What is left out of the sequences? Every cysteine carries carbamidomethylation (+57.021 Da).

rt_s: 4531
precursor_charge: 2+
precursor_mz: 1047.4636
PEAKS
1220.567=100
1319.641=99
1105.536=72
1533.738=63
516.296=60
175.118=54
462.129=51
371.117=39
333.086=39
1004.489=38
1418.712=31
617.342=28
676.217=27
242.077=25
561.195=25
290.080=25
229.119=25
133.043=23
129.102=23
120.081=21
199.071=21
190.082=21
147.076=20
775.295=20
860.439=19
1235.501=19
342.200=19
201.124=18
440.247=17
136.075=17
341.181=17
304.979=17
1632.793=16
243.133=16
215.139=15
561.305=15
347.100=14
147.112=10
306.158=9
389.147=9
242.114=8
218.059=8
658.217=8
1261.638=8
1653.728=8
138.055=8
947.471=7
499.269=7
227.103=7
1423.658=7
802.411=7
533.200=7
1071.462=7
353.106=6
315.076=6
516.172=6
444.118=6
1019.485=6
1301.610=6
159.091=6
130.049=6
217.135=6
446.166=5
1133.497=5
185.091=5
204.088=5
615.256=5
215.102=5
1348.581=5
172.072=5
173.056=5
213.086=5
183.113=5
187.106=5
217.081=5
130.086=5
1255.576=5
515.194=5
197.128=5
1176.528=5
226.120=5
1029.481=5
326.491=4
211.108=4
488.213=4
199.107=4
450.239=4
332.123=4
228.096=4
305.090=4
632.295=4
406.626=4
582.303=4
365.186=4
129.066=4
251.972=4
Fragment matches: 175.12 is y1 +R | 306.16 is y2 +M | 516.30 is y4 +PL | 617.34 is y5 +T | 860.44 is y7 +GW | 947.47 is y8 +S | 1004.49 is y9 +G | 1105.54 is y10 +T | 1220.57 is y11 +D | 1319.64 is y12 +V | 1418.71 is y13 +V | 1533.74 is y14 +D | 1632.79 is y15 +V | 173.06 is b2 +DG | 333.09 is b3 +C | 462.13 is b4 +E | 561.20 is b5 +V | 676.22 is b6 +D | 775.30 is b7 +V | 499.27 is y4-NH3 | 1301.61 is y12-H2O | 315.08 is b3-H2O | 444.12 is b4-H2O | 658.22 is b6-H2O | 305.09 is a3 | 533.20 is a5 | 187.11 is int. VD-CO | 199.07 is int. DT-H2O | 199.11 is int. TP | 201.12 is int. EV-CO | 211.11 is int. EV-H2O | 215.10 is int. VD | 217.08 is int. DT | 218.06 is int. GC | 229.12 is int. EV | 290.08 is int. CE | 347.10 is int. GCE | 389.15 is int. CEV | 446.17 is int. GCEV | 133.04 is imm C(cam) | 159.09 is imm W
Leading candidate: DGCEVDVVDTGSGWTPLMR [0.99]
Mods: only the fixed ones; Molecular formula: C87H136N24O32S2; Calculated monoisotopic mass: 2092.9194 Da; Precursor mass error: -3.2 ppm; Matched intensity: 66%; Organism: Mus musculus; Neutral mass: 2092.913 Da; Residues whose order the peaks leave open: D1-G2, G13-W14, P16-L17

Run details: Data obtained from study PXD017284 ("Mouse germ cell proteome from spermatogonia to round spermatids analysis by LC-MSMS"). The sample was sourced from Mus musculus. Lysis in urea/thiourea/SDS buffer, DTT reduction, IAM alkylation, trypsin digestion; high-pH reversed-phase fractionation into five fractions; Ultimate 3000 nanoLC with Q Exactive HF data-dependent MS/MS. Sample details: material: male germ cells; time: round spermatids; fraction: fraction 1. The sample was digested using trypsin. Run on Q Exactive HF, fragmented with HCD.